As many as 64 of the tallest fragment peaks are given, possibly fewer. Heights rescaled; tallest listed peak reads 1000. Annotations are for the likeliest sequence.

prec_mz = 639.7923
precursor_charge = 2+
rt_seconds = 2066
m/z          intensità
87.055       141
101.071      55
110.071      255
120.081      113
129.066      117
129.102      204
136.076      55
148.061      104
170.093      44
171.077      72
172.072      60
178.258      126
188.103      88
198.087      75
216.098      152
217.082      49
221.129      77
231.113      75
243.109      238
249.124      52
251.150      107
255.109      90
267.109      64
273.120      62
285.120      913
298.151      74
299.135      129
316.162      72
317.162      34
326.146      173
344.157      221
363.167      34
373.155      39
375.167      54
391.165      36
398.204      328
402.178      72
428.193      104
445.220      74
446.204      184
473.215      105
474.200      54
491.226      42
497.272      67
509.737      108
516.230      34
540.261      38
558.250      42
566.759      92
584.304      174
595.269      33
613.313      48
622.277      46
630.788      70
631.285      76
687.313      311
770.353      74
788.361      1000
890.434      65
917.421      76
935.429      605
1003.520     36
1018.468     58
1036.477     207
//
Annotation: 148.061 = y1, 285.120 = y2, 398.204 = y3, 497.272 = y4, 584.304 = y5, 687.313 = y6, 788.361 = y7, 935.429 = y8, 1036.477 = y9, 129.066 = b2, 243.109 = b3, 344.157 = b4, 491.226 = b5, 267.109 = y2-H2O, 770.353 = y7-H2O, 917.421 = y8-H2O, 1018.468 = y9-H2O, 509.737 = y9-H2O(2+), 566.759 = y10-H2O(2+), 595.269 = y11-H2O(2+), 326.146 = b4-H2O, 473.215 = b5-H2O, 474.200 = b5-NH3, 101.071 = a2, 316.162 = a4, 630.788 = parent-H2O(2+), 631.285 = parent-NH3(2+), 172.072 = internal GN, 188.103 = internal NT-CO, 198.087 = internal NT-H2O, 216.098 = internal NT, 221.129 = internal TF-CO, 231.113 = internal TF-H2O, 249.124 = internal TF, 251.150 = internal LH, 255.109 = internal GNT-H2O, 273.120 = internal GNT, 363.167 = internal NTF, 391.165 = internal TCSV, 87.055 = imm. N, 110.071 = imm. H, 120.081 = imm. F
Candidate: AGNTFTCSVLHE
Confidence: 99%
Could also be: none close
Mass error: -0.8 ppm | Backbone bonds with an ion: 10 of 11

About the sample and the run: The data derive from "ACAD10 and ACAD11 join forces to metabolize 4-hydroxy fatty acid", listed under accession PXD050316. Derived from Homo sapiens. Recorded for this sample: material: cell lysate affinity pull-down; extract: anti-HA pull-down. Proteins were cut into peptides with Glu-C. Data were collected with HCD fragmentation on Orbitrap Fusion Lumos.